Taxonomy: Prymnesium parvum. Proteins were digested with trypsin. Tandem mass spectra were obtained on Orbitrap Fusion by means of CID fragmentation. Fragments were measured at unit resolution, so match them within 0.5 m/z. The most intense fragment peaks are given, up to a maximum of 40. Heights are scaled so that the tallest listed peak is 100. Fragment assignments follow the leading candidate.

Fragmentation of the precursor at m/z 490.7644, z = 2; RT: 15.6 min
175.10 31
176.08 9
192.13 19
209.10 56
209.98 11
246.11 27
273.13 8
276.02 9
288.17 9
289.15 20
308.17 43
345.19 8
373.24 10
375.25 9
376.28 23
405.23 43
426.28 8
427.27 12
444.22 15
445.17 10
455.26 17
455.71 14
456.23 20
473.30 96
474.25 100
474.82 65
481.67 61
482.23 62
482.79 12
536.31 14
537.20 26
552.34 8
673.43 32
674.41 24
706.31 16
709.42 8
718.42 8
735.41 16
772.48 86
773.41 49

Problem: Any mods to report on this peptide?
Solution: Modifications to report: none.

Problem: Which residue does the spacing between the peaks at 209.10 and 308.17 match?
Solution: Peak-to-peak difference 99.07; matches valine (V), residue mass 99.07.

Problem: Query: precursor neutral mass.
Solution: In daltons, 979.514, from (m/z − 1.00728) × 2.

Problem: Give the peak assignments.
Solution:
  175.10 y1
  209.10 b2
  246.11 y2
  308.17 b3
  375.25 y3
  455.26 y8 2+
  482.23 precursor-H2O 2+
  673.43 y6
  718.42 b7-NH3
  735.41 b7
  772.48 y7
  773.41 y7 13C

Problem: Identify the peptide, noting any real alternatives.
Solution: AHVANLEAR
Assignment confidence: almost certain, 99%

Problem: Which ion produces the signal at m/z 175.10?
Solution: m/z 175.10: y1, the last residue (R), charge 1+.

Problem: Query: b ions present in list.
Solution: b2, b3 and b7.